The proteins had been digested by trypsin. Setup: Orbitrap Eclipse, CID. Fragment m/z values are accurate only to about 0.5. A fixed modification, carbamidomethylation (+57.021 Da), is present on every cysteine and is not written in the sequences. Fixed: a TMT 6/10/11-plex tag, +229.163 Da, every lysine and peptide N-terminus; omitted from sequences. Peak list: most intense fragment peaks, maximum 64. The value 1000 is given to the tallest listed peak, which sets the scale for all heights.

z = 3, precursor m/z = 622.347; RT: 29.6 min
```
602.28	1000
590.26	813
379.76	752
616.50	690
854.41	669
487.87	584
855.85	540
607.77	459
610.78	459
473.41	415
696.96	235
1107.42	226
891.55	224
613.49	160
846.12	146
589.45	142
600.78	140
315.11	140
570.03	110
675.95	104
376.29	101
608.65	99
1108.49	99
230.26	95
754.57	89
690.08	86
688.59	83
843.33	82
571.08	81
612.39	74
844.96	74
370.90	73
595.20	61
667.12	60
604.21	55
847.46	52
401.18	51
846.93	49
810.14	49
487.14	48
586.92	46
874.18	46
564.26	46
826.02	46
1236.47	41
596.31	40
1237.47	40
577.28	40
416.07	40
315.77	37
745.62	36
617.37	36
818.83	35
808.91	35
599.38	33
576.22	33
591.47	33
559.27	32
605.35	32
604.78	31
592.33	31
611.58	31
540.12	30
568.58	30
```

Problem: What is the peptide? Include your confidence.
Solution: TRFQESEERPK
Confidence in the match: almost certain, 99%

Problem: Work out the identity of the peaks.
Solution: [(315.11, "y_3^2"), (376.29, "y_1"), (379.76, "y_4^2"), (473.41, "y_2"), (487.87, "y_6^2"), (612.39, "y_3-NH3"), (690.08, "y_9^2"), (696.96, "b_9^2"), (891.55, "b_5"), (1107.42, "b_7"), (1108.49, "b_7 iso1"), (1236.47, "b_8"), (1237.47, "b_8 iso1")]

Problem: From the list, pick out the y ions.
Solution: y1, y2, y3, y4, y6 and y9.